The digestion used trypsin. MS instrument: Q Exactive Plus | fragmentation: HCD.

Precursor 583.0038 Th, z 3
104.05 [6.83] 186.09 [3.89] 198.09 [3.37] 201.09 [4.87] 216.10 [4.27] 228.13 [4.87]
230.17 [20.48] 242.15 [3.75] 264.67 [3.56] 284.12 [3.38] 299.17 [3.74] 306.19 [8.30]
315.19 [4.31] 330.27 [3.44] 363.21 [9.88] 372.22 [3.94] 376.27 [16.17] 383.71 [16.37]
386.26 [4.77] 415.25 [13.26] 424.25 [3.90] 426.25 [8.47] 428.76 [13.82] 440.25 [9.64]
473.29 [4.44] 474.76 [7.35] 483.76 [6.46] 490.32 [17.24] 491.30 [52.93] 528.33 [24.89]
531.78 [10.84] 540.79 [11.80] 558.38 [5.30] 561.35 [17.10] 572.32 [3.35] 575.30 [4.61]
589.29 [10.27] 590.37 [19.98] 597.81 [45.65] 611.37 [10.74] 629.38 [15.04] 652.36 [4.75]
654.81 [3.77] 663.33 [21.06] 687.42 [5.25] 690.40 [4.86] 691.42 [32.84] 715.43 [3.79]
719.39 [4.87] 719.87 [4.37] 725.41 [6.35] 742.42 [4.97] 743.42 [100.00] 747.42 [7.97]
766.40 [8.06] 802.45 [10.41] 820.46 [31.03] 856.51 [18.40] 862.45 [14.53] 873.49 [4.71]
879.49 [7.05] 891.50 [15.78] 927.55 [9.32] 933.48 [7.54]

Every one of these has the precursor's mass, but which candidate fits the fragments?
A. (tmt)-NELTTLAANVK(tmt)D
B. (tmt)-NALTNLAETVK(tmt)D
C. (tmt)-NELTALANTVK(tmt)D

B

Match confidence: 99%
Labelled peaks: 198.09: internal TN-H2O, 201.09: internal AE, 216.10: internal TN, 228.13: internal NL, 230.17: tag ion, 299.17: internal NLA, 415.25: b(2), 473.29: y(2)-H2O, 491.30: y(2), 528.33: b(3), 558.38: internal TVK(tmt), 590.37: y(3), 611.37: b(4)-H2O, 629.38: b(4), 687.42: internal ETVK(tmt), 691.42: y(4), 715.43: a(5), 725.41: b(5)-H2O, 743.42: b(5), 802.45: y(5)-H2O, 820.46: y(5), 856.51: b(6), 873.49: y(6)-H2O, 891.50: y(6), 927.55: b(7)